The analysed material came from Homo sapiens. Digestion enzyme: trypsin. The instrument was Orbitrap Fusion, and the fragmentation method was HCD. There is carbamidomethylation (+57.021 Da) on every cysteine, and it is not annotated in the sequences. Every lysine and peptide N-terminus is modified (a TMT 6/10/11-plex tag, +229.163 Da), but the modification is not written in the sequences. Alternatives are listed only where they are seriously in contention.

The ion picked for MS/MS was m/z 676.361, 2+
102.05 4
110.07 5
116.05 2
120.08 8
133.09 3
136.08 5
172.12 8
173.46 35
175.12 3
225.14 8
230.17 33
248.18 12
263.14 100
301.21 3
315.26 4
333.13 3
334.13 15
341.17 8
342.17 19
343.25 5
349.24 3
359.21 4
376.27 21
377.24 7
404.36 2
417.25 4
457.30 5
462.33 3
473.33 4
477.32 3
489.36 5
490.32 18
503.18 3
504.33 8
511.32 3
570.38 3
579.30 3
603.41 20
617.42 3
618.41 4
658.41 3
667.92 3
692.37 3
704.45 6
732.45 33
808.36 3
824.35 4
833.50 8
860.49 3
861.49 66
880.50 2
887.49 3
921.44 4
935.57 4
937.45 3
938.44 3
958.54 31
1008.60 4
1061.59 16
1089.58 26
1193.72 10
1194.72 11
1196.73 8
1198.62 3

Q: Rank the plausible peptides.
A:
- FLLEEPMPF | very high

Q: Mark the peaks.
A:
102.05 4 immonium E
110.07 5 n/a
116.05 2 n/a
120.08 8 immonium F
133.09 3 n/a
136.08 5 n/a
172.12 8 n/a
173.46 35 n/a
175.12 3 n/a
225.14 8 n/a
230.17 33 intact tag
248.18 12 n/a
263.14 100 y2
301.21 3 n/a
315.26 4 n/a
333.13 3 n/a
334.13 15 n/a
341.17 8 n/a
342.17 19 n/a
343.25 5 n/a
349.24 3 a1
359.21 4 n/a
376.27 21 n/a
377.24 7 b1
404.36 2 n/a
417.25 4 n/a
457.30 5 n/a
462.33 3 a2
473.33 4 n/a
477.32 3 n/a
489.36 5 n/a
490.32 18 b2
503.18 3 n/a
504.33 8 n/a
511.32 3 n/a
570.38 3 n/a
579.30 3 n/a
603.41 20 b3
617.42 3 n/a
618.41 4 n/a
658.41 3 n/a
667.92 3 n/a
692.37 3 n/a
704.45 6 a4
732.45 33 b4
808.36 3 n/a
824.35 4 n/a
833.50 8 a5
860.49 3 n/a
861.49 66 b5
880.50 2 n/a
887.49 3 n/a
921.44 4 n/a
935.57 4 n/a
937.45 3 n/a
938.44 3 n/a
958.54 31 b6
1008.60 4 n/a
1061.59 16 a7
1089.58 26 b7
1193.72 10 n/a
1194.72 11 n/a
1196.73 8 n/a
1198.62 3 n/a